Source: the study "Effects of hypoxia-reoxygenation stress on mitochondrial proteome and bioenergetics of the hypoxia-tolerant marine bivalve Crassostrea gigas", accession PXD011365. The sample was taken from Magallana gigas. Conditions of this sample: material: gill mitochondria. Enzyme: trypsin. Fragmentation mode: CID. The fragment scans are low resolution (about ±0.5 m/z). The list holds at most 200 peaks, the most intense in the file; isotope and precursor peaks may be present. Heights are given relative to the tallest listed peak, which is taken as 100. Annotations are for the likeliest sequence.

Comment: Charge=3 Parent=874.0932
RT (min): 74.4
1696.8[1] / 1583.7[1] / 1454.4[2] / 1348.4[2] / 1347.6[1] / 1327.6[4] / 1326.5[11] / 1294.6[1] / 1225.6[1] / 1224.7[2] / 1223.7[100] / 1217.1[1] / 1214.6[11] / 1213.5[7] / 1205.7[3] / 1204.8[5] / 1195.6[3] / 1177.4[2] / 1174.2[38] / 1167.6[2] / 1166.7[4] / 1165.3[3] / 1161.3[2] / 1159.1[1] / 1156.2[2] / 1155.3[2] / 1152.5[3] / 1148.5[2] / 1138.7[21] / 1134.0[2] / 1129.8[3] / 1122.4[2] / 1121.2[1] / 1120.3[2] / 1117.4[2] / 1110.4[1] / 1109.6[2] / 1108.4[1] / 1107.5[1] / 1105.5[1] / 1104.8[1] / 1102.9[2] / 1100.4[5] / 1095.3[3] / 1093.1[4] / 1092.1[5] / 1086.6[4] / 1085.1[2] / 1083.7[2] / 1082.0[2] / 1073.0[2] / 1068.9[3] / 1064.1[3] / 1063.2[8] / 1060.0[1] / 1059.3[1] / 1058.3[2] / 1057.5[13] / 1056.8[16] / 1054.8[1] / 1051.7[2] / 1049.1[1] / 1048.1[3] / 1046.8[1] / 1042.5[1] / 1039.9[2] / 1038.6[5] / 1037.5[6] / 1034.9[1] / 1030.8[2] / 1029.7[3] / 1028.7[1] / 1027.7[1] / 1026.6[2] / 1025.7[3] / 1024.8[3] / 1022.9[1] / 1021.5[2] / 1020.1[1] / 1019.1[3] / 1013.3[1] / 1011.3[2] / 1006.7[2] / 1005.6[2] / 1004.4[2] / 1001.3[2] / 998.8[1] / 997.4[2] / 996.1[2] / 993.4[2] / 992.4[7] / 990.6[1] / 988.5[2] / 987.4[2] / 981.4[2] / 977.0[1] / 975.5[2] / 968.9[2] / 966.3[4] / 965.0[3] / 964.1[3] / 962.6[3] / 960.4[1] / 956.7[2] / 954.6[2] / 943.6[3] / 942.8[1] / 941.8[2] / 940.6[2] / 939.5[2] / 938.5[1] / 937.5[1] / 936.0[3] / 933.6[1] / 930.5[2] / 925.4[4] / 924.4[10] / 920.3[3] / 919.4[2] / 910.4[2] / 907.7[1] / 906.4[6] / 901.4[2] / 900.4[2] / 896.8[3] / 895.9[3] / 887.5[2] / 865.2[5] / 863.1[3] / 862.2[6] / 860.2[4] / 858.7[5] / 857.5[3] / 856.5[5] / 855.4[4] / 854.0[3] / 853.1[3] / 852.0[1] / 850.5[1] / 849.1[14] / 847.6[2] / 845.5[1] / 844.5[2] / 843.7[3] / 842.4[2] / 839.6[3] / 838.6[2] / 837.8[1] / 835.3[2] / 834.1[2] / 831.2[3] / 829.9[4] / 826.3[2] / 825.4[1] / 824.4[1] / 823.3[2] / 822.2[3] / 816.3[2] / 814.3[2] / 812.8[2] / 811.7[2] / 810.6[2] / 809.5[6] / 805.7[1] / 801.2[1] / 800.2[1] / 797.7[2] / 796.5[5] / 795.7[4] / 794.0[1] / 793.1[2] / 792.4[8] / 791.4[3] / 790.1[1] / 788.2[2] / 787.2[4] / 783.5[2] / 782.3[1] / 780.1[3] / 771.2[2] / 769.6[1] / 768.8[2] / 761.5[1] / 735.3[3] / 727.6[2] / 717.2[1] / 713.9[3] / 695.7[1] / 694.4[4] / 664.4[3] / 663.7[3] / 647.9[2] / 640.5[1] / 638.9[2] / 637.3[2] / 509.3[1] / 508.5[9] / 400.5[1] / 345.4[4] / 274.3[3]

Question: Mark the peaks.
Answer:
1223.7  b23 2+
1174.2  b22 2+
1138.7  b21 2+
1056.8  b20 2+
849.1  b16 2+
1214.6  b23-H2O 2+
1326.5  b13
924.4  y8
508.5  y4
1213.5  b12
1037.5  y9
809.5  y7
1204.8  y22 2+
1100.4  b11
796.5  y14 2+
1327.6  b13 M+1
694.4  y6
1166.7  y10
274.3  y2
791.4  y7-H2O
900.4  b9
637.3  y5
1161.3  y21 2+
810.6  y7 M+1
1167.6  y10 M+1
901.4  b9 M+1
509.3  y4 M+1

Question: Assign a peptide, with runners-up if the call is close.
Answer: VISPSGTEEEALIQEIDDGEYAVR [0.99]

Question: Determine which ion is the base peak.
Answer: The ion observed at m/z 1223.7 is b23 2+. It represents the first 23 residues (VISPSGTEEEALIQEIDDGEYAV), charge 2+.

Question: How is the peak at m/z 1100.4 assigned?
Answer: m/z 1100.4 is labelled b11, which refers to the first 11 residues (VISPSGTEEEA), charge 1+.

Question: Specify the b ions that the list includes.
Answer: b9, b11, b12, b13, b16, b20, b21, b22 and b23.